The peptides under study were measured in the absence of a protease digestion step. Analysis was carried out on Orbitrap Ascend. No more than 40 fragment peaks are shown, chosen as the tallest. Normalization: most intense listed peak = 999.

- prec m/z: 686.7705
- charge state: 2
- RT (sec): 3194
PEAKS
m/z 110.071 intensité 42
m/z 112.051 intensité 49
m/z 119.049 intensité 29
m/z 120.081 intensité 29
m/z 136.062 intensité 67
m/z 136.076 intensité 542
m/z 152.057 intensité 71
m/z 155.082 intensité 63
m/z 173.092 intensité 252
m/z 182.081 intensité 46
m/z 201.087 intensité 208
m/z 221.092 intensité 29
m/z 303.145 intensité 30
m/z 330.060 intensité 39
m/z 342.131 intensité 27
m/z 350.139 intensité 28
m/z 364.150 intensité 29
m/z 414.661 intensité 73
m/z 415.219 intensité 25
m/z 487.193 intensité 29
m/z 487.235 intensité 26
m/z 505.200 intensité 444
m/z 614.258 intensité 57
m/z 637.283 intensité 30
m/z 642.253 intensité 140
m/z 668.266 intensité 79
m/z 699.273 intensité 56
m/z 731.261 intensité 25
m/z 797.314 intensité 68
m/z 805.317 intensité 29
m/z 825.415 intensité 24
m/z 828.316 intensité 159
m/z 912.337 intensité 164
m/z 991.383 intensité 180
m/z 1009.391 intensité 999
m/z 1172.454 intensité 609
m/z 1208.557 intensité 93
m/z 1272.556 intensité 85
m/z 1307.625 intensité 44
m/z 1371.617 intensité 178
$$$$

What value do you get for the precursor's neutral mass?
The expression (m/z − 1.00728) × 2 evaluates to 1371.526 Da.

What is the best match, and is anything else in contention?
1. AEYPDEYHGEY | 99%

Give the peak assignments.
1009.39 y8, 1172.45 y9, 136.08 imm(Y), 505.20 y4, 173.09 a2, 201.09 b2, 991.38 y8-H2O, 912.34 y7, 642.25 y10-H2O++, 668.27 y5, 797.31 y6, 699.27 int(PDEYHG), 182.08 y1, 110.07 imm(H), 487.19 y4-H2O, 364.15 b3, 350.14 y3-H2O, 342.13 int(PDE)

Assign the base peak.
m/z 1009.391 is labelled y8, which refers to the last 8 residues (PDEYHGEY), charge 1+.

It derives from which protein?
Calponin-3 (CNN3, Q15417), residues 302 to 312.